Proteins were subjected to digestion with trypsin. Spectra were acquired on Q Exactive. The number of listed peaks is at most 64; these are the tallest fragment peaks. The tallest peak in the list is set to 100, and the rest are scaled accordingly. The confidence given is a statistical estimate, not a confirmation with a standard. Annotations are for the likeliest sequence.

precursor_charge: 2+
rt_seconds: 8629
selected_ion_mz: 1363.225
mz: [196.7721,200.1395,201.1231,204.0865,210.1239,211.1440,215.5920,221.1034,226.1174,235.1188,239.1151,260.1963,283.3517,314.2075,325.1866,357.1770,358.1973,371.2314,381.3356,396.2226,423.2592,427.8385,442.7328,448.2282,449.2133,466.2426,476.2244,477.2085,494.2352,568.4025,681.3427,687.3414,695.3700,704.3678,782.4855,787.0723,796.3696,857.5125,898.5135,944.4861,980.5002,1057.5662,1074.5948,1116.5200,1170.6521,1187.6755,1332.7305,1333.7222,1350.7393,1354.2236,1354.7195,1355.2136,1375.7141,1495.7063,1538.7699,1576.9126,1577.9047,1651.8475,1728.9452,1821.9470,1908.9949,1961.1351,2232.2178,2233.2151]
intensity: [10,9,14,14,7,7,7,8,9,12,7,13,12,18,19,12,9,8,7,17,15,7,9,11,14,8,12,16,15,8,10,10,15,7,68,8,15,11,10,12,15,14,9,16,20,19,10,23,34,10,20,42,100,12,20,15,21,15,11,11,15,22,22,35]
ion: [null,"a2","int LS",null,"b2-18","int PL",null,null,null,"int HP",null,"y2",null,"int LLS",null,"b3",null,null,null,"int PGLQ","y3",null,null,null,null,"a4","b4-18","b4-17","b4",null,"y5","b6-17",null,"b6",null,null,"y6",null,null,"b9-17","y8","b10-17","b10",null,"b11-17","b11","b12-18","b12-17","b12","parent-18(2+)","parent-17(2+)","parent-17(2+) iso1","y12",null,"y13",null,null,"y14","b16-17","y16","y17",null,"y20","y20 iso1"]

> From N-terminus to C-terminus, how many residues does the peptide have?
Its length is 24 residues.

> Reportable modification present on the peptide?
No modification to report.

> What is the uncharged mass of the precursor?
Using (m/z − 1.00728) × 2, the mass is 2724.435 Da.

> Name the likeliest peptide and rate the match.
QVEHPLLSGLLYPGLQALDEEYLK (high)

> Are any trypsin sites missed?
It has none.

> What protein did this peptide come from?
Tyrosine--tRNA ligase (yars1, A0A8C4F954), residues 155 to 178.

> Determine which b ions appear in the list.
b3, b4, b6, b10, b11 and b12.